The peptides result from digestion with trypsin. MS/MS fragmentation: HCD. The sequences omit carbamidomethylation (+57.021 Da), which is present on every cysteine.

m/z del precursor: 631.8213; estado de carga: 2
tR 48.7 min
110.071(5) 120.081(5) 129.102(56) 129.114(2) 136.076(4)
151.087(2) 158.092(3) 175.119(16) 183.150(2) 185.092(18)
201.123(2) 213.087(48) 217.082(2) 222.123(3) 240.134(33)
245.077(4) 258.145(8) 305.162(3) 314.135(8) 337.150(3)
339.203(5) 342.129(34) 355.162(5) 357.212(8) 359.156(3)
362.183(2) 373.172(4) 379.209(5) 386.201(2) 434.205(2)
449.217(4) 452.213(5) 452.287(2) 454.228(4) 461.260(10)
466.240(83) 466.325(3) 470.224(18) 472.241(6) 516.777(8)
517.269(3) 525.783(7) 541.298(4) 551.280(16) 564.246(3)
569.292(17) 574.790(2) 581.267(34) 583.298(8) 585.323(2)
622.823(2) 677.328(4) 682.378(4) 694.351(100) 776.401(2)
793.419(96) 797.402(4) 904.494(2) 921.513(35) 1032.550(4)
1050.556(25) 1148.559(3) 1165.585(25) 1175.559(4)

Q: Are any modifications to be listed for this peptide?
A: None.

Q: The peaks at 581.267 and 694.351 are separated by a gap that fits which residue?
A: The distance between the peaks is 113.084, which fits the residue mass of leucine or isoleucine (L/I), 113.084.

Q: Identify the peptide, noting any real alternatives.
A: PDEKVLDSGFR
Match confidence: 0.99

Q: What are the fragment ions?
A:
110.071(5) [unknown] 120.081(5) [Imm-F] 129.102(56) [unknown] 129.114(2) [Imm-R] 136.076(4) [unknown]
151.087(2) [unknown] 158.092(3) [y1-NH3] 175.119(16) [y1] 183.150(2) [unknown] 185.092(18) [a2]
201.123(2) [unknown] 213.087(48) [b2] 217.082(2) [internal-DE-CO] 222.123(3) [unknown] 240.134(33) [internal-EK-H2O]
245.077(4) [internal-DE] 258.145(8) [internal-EK] 305.162(3) [y2-NH3] 314.135(8) [a3] 337.150(3) [unknown]
339.203(5) [internal-EKV-H2O] 342.129(34) [b3] 355.162(5) [internal-DEK-H2O] 357.212(8) [internal-EKV] 359.156(3) [unknown]
362.183(2) [y3-NH3] 373.172(4) [internal-DEK] 379.209(5) [y3] 386.201(2) [unknown] 434.205(2) [b8-NH3++]
449.217(4) [y4-NH3] 452.213(5) [b4-H2O] 452.287(2) [unknown] 454.228(4) [unknown] 461.260(10) [y8++]
466.240(83) [y4] 466.325(3) [unknown] 470.224(18) [b4] 472.241(6) [internal-DEKV] 516.777(8) [y9-H2O++]
517.269(3) [y9-NH3++] 525.783(7) [y9++] 541.298(4) [a5] 551.280(16) [b5-H2O] 564.246(3) [y5-NH3]
569.292(17) [b5] 574.790(2) [unknown] 581.267(34) [y5] 583.298(8) [y10++] 585.323(2) [unknown]
622.823(2) [precursor-H2O++] 677.328(4) [y6-NH3] 682.378(4) [b6] 694.351(100) [y6] 776.401(2) [unknown]
793.419(96) [y7] 797.402(4) [b7] 904.494(2) [y8-NH3] 921.513(35) [y8] 1032.550(4) [y9-H2O]
1050.556(25) [y9] 1148.559(3) [y10-NH3] 1165.585(25) [y10] 1175.559(4) [unknown]